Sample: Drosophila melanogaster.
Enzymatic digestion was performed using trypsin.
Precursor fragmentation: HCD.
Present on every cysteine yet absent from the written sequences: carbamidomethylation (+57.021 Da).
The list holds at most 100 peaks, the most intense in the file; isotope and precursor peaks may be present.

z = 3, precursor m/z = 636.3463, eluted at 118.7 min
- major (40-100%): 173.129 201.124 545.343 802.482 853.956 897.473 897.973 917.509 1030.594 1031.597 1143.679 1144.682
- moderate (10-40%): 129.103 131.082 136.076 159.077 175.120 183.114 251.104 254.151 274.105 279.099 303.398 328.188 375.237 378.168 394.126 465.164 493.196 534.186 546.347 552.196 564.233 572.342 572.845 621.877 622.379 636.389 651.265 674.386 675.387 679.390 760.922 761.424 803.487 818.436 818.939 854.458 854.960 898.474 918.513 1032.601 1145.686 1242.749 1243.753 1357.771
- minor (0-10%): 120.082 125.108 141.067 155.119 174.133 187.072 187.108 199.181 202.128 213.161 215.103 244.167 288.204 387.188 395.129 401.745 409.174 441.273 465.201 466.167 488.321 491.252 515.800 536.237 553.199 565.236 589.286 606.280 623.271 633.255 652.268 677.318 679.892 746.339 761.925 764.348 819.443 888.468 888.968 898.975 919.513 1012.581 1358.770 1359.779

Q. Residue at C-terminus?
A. R (arginine).

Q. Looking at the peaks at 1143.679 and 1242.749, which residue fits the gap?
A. The gap comes to 99.070. The residue that fits is valine (V), residue mass 99.068.

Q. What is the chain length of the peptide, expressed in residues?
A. Peptide length = 17 residues.

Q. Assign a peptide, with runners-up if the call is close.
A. ISADYDVLLDKEGISLR [near certain, 99%]

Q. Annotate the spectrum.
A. 131.082 int SA-28, 136.076 imm Y, 141.067 int SA-18, 159.077 int SA, 173.129 a2, 174.133 a2 M+1, 175.120 y1, 183.114 b2-18, 187.072 int AD, 187.108 int DV-28, 201.124 b2, 202.128 b2 M+1, 213.161 int VL, 215.103 int DV, 244.167 a3, 251.104 int DY-28, 254.151 b3-18, 274.105 int SAD, 279.099 int DY, 288.204 y2, 328.188 int DVL, 375.237 y3, 378.168 int YDV, 387.188 b4, 394.126 int DYD, 395.129 int DYD M+1, 401.745 y7(2+), 441.273 int DVLL, 465.164 int ADYD, 466.167 int ADYD M+1, 488.321 y4, 491.252 int YDVL, 493.196 int DYDV, 515.800 y9(2+), 545.343 y5, 546.347 y5 M+1, 572.342 y10(2+), 572.845 y10(2+) M+1, 621.877 y11(2+), 622.379 y11(2+) M+1, 674.386 y6, 675.387 y6 M+1, 679.390 y12(2+), 679.892 y12(2+) M+1, 746.339 b7-18, 760.922 y13(2+), 761.424 y13(2+) M+1, 761.925 y13(2+) M+2, 764.348 b7, 802.482 y7, 803.487 y7 M+1, 818.436 y14(2+), 818.939 y14(2+) M+1, 819.443 y14(2+) M+2, 853.956 y15(2+), 854.458 y15(2+) M+1, 854.960 y15(2+) M+2, 888.468 y16-18(2+), 888.968 y16-18(2+) M+1, 897.473 y16(2+), 897.973 y16(2+) M+1, 898.474 y16(2+) M+2, 898.975 y16(2+) M+3, 917.509 y8, 918.513 y8 M+1, 919.513 y8 M+2, 1012.581 y9-18, 1030.594 y9, 1031.597 y9 M+1, 1032.601 y9 M+2, 1143.679 y10, 1144.682 y10 M+1, 1145.686 y10 M+2, 1242.749 y11, 1243.753 y11 M+1, 1357.771 y12, 1358.770 y12 M+1, 1359.779 y12 M+2

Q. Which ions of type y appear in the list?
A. y1, y2, y3, y4, y5, y6, y7, y8, y9, y10, y11, y12, y13, y14, y15 and y16.

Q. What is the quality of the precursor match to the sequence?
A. Calculated m/z 636.3422 implies an error of +6.4 ppm.

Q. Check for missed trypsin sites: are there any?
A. Total missed: 1 (after K11).

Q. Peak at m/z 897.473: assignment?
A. It is y16(2+) at m/z 897.473: the last 16 residues (SADYDVLLDKEGISLR), charge 2+.